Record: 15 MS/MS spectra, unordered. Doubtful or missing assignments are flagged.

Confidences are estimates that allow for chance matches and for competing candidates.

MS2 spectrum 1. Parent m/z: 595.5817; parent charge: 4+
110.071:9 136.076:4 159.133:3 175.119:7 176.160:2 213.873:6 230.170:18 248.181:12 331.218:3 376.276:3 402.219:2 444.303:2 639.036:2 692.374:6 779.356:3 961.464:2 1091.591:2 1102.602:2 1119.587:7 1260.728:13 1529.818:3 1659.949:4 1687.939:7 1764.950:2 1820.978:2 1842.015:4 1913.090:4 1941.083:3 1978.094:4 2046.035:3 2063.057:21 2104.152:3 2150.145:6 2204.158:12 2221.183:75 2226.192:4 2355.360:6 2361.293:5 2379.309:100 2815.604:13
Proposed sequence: [TMT6plex]-GDEC[Carbamidomethyl]AK[TMT6plex]PNK[TMT6plex]PGVYTR
Estimated probability: 99%
Not ruled out: none in contention
Calculated mass: 2378.2985 Da
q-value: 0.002
Cleavage: one end was not made by the enzyme
Order not shown by the fragments: G1-D2, E3-K6, P7-K9, P10-G11
Peaks accounted for:
175.119,y1
692.374,y6
1260.728,y9
1978.094,y13
402.219,b2
1119.587,b6
1687.939,b9
1842.015,b11
1941.083,b12
2104.152,b13
1091.591,a6
1659.949,a9
1913.090,a12
2379.309,p
136.076,immonium Y
230.170,intact tag

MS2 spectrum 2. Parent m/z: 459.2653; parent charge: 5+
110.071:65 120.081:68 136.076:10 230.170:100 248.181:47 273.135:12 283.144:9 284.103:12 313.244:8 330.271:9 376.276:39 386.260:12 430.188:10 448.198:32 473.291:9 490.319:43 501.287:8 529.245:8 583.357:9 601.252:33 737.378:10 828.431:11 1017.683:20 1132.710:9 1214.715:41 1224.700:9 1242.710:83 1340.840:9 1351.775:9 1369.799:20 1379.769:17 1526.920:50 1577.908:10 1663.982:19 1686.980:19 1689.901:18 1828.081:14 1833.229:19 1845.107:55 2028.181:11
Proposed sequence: FYHPEK[TMT6plex]EDGK[TMT6plex]LNK[TMT6plex]
Estimated probability: 99%
Not ruled out: none in contention
Calculated mass: 2291.2883 Da
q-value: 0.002
Order not shown by the fragments: F1-H3, E5-E7, G9-K10
Peaks accounted for:
376.276,y1
490.319,y2
1017.683,y5
1132.710,y6
583.357,y9^3+
1845.107,y10
448.198,b3
1689.901,b10
473.291,y2-NH3
1828.081,y10-NH3
430.188,b3-H2O
283.144,a2
828.431,int(PEK[TMT6plex]ED)
110.071,immonium H
120.081,immonium F
136.076,immonium Y
230.170,intact tag

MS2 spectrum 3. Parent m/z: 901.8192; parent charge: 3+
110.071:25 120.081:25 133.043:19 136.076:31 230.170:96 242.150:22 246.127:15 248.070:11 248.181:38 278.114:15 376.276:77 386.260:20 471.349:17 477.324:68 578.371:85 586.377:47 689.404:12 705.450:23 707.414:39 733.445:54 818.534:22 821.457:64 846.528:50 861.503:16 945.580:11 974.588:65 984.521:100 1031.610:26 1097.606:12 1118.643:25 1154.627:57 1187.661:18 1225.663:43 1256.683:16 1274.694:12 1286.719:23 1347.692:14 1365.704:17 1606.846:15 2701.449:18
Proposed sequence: IK[TMT6plex]DFLQGSSC[Carbamidomethyl]IAGIYNETTK[TMT6plex]
Estimated probability: 99%
Not ruled out: none in contention
Calculated mass: 2702.4355 Da
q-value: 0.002
Order not shown by the fragments: I1-K2, S9-C10
Peaks accounted for:
376.276,y1
477.324,y2
578.371,y3
707.414,y4
821.457,y5
984.521,y6
1097.606,y7
1154.627,y8
1225.663,y9
471.349,b2
586.377,b3
733.445,b4
846.528,b5
974.588,b6
1031.610,b7
1118.643,b8
1365.704,b10
1606.846,b13
689.404,y4-H2O
1187.661,b9-H2O
1347.692,b10-H2O
705.450,a4
818.534,a5
242.150,int(LQ)
248.070,int(SC[Carbamidomethyl])
278.114,int(YN)
120.081,immonium F
133.043,immonium C(cam)
136.076,immonium Y
230.170,intact tag

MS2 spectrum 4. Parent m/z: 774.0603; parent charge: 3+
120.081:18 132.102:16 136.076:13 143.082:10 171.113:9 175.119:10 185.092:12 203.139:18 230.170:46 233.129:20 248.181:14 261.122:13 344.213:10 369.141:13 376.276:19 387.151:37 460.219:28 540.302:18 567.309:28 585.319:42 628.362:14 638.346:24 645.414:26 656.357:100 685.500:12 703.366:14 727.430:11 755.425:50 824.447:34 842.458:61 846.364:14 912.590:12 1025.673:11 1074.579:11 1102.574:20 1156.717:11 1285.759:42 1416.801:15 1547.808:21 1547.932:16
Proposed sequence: [TMT6plex]-GGPGSAVSPYPTFNPSSDVAAL
Estimated probability: 90%
Not ruled out: none in contention
Calculated mass: 2319.1586 Da
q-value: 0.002
Cleavage: one end was not made by the enzyme
Order not shown by the fragments: G1-G2, P3-S5, P9-Y10, P11-A20
Peaks accounted for:
132.102,y1
203.139,y2
344.213,b2
585.319,b5
656.357,b6
755.425,b7
842.458,b8
1102.574,b10
567.309,b5-H2O
638.346,b6-H2O
824.447,b8-H2O
628.362,a6
727.430,a7
1074.579,a10
143.082,int(AA)
171.113,int(AV)
185.092,int(SP)
233.129,int(PY-CO)
261.122,int(PY)
387.151,int(PSSD)
460.219,int(PTFN)
120.081,immonium F
136.076,immonium Y
230.170,intact tag

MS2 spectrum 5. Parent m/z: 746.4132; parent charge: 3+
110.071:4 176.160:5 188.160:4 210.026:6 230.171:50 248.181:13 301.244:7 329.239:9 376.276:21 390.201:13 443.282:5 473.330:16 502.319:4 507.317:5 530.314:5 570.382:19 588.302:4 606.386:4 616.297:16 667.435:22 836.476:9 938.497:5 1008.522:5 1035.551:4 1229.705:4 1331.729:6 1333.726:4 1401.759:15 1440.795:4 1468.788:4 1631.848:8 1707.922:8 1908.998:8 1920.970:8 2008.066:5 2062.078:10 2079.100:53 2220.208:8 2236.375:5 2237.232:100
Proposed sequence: [TMT6plex]-VNSPMNK[TMT6plex]GDTEVMK[TMT6plex]
Estimated probability: 99%
Not ruled out: none in contention
Calculated mass: 2236.2164 Da
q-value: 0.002
Cleavage: one end was not made by the enzyme
Order not shown by the fragments: P4-K7, G8-D9, T10-E11
Peaks accounted for:
376.276,y1
507.317,y2
606.386,y3
836.476,y5
1008.522,y7
1707.922,y11
1908.998,y13
329.239,b1
443.282,b2
530.314,b3
1229.705,b7
1401.759,b9
1631.848,b11
301.244,a1
502.319,a3
2237.232,p
230.171,intact tag

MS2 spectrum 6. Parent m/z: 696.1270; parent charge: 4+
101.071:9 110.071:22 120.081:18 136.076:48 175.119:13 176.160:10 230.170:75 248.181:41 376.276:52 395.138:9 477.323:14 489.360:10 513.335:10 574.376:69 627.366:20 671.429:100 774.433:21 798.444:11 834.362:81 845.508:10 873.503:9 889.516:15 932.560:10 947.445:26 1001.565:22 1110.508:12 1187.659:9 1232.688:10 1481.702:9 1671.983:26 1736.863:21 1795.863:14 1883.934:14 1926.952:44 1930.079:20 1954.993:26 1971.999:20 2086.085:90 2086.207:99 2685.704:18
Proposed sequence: [TMT6plex]-SQNC[Carbamidomethyl]DIYPGK[TMT6plex]DFVQPPTK[TMT6plex]
Estimated probability: 99%
Not ruled out: none in contention
Calculated mass: 2780.4776 Da
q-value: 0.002
Cleavage: one end was not made by the enzyme
Order not shown by the fragments: S1-D5, P8-D11, V13-Q14
Peaks accounted for:
376.276,y1
477.323,y2
574.376,y3
671.429,y4
1671.983,y11
834.362,b5
947.445,b6
1110.508,b7
1736.863,b11
1883.934,b12
627.366,int(PGK[TMT6plex]D)
774.433,int(PGK[TMT6plex]DF)
873.503,int(PGK[TMT6plex]DFV)
101.071,immonium Q
120.081,immonium F
136.076,immonium Y
230.170,intact tag

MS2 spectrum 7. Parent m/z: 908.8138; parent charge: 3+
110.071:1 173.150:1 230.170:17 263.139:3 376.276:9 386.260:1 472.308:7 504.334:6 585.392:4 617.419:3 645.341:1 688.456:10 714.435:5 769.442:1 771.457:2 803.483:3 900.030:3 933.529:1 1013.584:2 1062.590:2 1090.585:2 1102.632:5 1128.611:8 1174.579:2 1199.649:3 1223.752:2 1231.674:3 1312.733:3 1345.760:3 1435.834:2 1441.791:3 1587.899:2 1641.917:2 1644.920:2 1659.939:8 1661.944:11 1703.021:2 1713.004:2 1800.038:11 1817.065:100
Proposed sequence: [TMT6plex]-AALSASEGEEVPQDK[TMT6plex]APSHVPF
Estimated probability: 55%
Not ruled out: [TMT6plex]-TLQK[TMT6plex]SENGMTGSASSLNNVVTQ (prob. 5%)
Different peptides fit this precursor.
Peaks accounted for for the leading candidate:
263.139,y2
1174.579,b10
1231.674,b20^2+
110.071,immonium H
230.170,intact tag

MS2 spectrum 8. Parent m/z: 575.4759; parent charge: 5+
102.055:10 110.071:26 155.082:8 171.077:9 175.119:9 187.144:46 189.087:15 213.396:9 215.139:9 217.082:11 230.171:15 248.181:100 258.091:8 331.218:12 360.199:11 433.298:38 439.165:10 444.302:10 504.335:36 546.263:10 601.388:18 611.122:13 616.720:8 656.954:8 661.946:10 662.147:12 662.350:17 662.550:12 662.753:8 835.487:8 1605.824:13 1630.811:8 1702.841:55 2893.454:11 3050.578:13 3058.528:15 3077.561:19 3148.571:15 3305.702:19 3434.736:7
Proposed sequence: [TMT6plex]-TLTSGGHAEHEGK[TMT6plex]PYC[Carbamidomethyl]NHPC[Carbamidomethyl]Y
Estimated probability: 55%
Not ruled out: none in contention
Peaks accounted for:
439.165,y3
331.218,b1
444.302,b2
102.055,immonium E
110.071,immonium H
230.171,intact tag

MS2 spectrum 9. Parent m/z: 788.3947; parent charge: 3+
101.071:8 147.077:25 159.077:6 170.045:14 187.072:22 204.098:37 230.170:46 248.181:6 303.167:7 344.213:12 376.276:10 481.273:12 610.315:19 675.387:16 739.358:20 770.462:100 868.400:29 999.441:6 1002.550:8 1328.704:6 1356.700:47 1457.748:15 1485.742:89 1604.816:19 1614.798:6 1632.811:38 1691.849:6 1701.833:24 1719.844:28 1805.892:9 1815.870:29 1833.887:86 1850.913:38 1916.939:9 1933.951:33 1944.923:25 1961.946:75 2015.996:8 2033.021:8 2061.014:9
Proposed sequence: [TMT6plex]-NHEEEMK[TMT6plex]EFSNQVVGQ
Estimated probability: 99%
Not ruled out: none in contention
Calculated mass: 2362.1629 Da
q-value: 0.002
Cleavage: one end was not made by the enzyme
Order not shown by the fragments: none
Peaks accounted for:
147.077,y1
204.098,y2
303.167,y3
344.213,b1
481.273,b2
610.315,b3
739.358,b4
868.400,b5
999.441,b6
1356.700,b7
1485.742,b8
1632.811,b9
1719.844,b10
1833.887,b11
1961.946,b12
2061.014,b13
187.072,y2-NH3
1614.798,b9-H2O
1701.833,b10-H2O
1815.870,b11-H2O
1944.923,b12-NH3
1328.704,a7
1457.748,a8
1604.816,a9
1691.849,a10
1805.892,a11
1933.951,a12
2033.021,a13
101.071,immonium Q
230.170,intact tag

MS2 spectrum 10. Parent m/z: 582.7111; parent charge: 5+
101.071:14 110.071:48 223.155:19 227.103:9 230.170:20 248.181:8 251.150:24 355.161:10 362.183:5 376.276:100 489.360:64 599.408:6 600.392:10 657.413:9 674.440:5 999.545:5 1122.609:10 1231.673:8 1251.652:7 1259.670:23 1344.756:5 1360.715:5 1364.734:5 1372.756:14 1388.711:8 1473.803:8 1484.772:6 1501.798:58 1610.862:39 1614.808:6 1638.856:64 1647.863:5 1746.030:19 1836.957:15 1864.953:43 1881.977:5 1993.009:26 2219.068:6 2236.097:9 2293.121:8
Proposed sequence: HLEQQEK[TMT6plex]HLEHPEQQDGQLK[TMT6plex]
Estimated probability: 99%
Not ruled out: none in contention
Calculated mass: 2908.5197 Da
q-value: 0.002
Order not shown by the fragments: H1-L2, E3-K7, P12-E13, Q15-D16
Peaks accounted for:
376.276,y1
489.360,y2
674.440,y4
251.150,b2
1122.609,b7
1259.670,b8
1372.756,b9
1501.798,b10
1638.856,b11
1864.953,b13
1993.009,b14
2236.097,b16
2293.121,b17
599.408,y3-H2O
600.392,y3-NH3
657.413,y4-NH3
362.183,b3-H2O
1484.772,b10-NH3
2219.068,b16-NH3
223.155,a2
1231.673,a8
1344.756,a9
1473.803,a10
1610.862,a11
1836.957,a13
227.103,int(PE)
355.161,int(PEQ)
101.071,immonium Q
110.071,immonium H
230.170,intact tag

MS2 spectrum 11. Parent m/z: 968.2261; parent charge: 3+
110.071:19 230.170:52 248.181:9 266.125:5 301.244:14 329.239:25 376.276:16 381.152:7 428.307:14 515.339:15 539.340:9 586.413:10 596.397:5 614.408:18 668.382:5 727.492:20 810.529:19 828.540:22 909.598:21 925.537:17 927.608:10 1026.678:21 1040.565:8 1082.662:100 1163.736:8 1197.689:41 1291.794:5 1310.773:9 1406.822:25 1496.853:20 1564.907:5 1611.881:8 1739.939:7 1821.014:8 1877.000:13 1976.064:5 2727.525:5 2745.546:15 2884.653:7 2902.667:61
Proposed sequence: [TMT6plex]-VVSVLTVVHQDWLN[Deamidated]GK[TMT6plex]EYK[TMT6plex]
Estimated probability: 99%
Not ruled out: none in contention
Calculated mass: 2901.6573 Da
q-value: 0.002
Order not shown by the fragments: G15-K16
Peaks accounted for:
376.276,y1
539.340,y2
668.382,y3
1082.662,y5
1197.689,y6
1310.773,y7
1496.853,y8
1611.881,y9
1739.939,y10
1877.000,y11
1976.064,y12
329.239,b1
428.307,b2
515.339,b3
614.408,b4
727.492,b5
828.540,b6
927.608,b7
1026.678,b8
1163.736,b9
1291.794,b10
1406.822,b11
1821.014,b14
596.397,b4-H2O
810.529,b6-H2O
909.598,b7-H2O
301.244,a1
586.413,a4
2902.667,p
266.125,int(HQ)
381.152,int(HQD)
110.071,immonium H
230.170,intact tag

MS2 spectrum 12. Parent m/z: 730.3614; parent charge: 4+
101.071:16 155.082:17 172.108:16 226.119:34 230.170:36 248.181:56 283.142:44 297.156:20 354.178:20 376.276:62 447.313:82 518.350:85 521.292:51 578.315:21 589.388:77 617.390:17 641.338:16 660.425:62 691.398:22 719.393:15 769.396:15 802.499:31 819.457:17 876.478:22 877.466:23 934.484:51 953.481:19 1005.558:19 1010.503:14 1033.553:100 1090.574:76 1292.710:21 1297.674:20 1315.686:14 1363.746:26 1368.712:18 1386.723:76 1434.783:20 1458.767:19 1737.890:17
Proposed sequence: [TMT6plex]-GFSGLQGPP[Oxidation]GPPGSP[Oxidation]GEQGPSGASGPAGPR
Estimated probability: 10%
Not ruled out: [TMT6plex]-GFSGLQGPPGPP[Oxidation]GSP[Oxidation]GEQGPSGASGPAGPR (prob. 10%); [TMT6plex]-GFSGLQGPP[Oxidation]GPP[Oxidation]GSPGEQGPSGASGPAGPR (prob. 10%)
These differ only in where the modification sits.
Peaks accounted for for the leading candidate:
641.338,y7
769.396,y9
953.481,y11
1010.503,y12
521.292,b3
578.315,b4
691.398,b5
819.457,b6
876.478,b7
101.071,immonium Q
230.170,intact tag

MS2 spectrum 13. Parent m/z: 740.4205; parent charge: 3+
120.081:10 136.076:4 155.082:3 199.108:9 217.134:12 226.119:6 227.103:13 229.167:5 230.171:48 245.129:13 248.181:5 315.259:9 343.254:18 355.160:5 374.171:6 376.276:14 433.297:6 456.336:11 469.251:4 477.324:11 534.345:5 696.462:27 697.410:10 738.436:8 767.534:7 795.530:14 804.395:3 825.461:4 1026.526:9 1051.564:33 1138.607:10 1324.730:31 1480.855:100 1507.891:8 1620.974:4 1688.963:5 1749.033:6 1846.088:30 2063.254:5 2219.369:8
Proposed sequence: FPEPGAIK[TMT6plex]VPEQGYTK[TMT6plex]
Estimated probability: 98%
Not ruled out: none in contention
Calculated mass: 2218.2403 Da
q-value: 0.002
Order not shown by the fragments: F1-P2, G5-A6, K8-V9, P10-E11, G13-Y14
Peaks accounted for:
376.276,y1
477.324,y2
697.410,y4
825.461,y5
1051.564,y7
1507.891,y9
1620.974,y10
1749.033,y12
1846.088,y13
245.129,b2
374.171,b3
217.134,a2
226.119,int(PGA)
355.160,int(PEQ)
696.462,int(PGAIK[TMT6plex])
795.530,int(PGAIK[TMT6plex]V)
120.081,immonium F
136.076,immonium Y
230.171,intact tag

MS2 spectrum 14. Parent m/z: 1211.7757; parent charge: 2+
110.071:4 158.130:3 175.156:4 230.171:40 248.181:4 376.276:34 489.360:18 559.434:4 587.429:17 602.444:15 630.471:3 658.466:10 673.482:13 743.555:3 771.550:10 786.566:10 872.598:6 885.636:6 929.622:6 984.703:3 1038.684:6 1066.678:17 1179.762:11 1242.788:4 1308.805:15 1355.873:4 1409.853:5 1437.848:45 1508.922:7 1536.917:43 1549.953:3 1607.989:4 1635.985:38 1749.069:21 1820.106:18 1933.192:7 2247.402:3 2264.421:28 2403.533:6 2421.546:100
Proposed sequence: [TMT6plex]-K[TMT6plex]ALTGHLEEVVLALLK[TMT6plex] isolated at M+1
Estimated probability: 99%
Not ruled out: none in contention
Calculated mass: 2420.5339 Da
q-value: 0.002
Order not shown by the fragments: none
Peaks accounted for:
376.276,y1
489.360,y2
602.444,y3
673.482,y4
786.566,y5
885.636,y6
984.703,y7
1242.788,y9
1355.873,y10
1549.953,y12
587.429,b1
658.466,b2
771.550,b3
872.598,b4
929.622,b5
1066.678,b6
1179.762,b7
1308.805,b8
1437.848,b9
1536.917,b10
1635.985,b11
1749.069,b12
1820.106,b13
1933.192,b14
559.434,a1
630.471,a2
743.555,a3
1038.684,a6
1409.853,a9
1508.922,a10
1607.989,a11
2421.546,p
110.071,immonium H
230.171,intact tag

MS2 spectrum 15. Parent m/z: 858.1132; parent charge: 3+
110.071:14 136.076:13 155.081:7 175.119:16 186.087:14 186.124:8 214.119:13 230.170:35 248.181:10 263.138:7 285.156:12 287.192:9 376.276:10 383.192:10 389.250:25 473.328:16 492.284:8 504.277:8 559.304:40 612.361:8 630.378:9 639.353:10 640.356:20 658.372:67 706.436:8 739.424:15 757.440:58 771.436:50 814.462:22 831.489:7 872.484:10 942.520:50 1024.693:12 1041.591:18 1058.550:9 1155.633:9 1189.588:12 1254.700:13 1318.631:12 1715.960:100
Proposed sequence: [TMT6plex]-SNQVVGQVNVEMDATPGIDLTR
Estimated probability: 99%
Not ruled out: none in contention
Calculated mass: 2571.3166 Da
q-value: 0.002
Cleavage: one end was not made by the enzyme
Order not shown by the fragments: S1-Q3, D13-A14, P16-I18, L20-T21
Peaks accounted for:
175.119,y1
389.250,y3
504.277,y4
771.436,y7
872.484,y8
1058.550,y10
1189.588,y11
1318.631,y12
559.304,b3
658.372,b4
757.440,b5
814.462,b6
942.520,b7
1041.591,b8
1155.633,b9
1254.700,b10
186.124,y3-H2O^2+
640.356,b4-H2O
739.424,b5-H2O
630.378,a4
155.081,int(PG)
186.087,int(GQ)
214.119,int(VN)
285.156,int(VGQ)
383.192,int(PGID)
230.170,intact tag

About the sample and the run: Sample origin: Homo sapiens. Proteolysis was carried out with trypsin. Spectra from Q Exactive HF-X. The peak lists were processed by MaxQuant, which moves fragments of known charge to their 1+ m/z.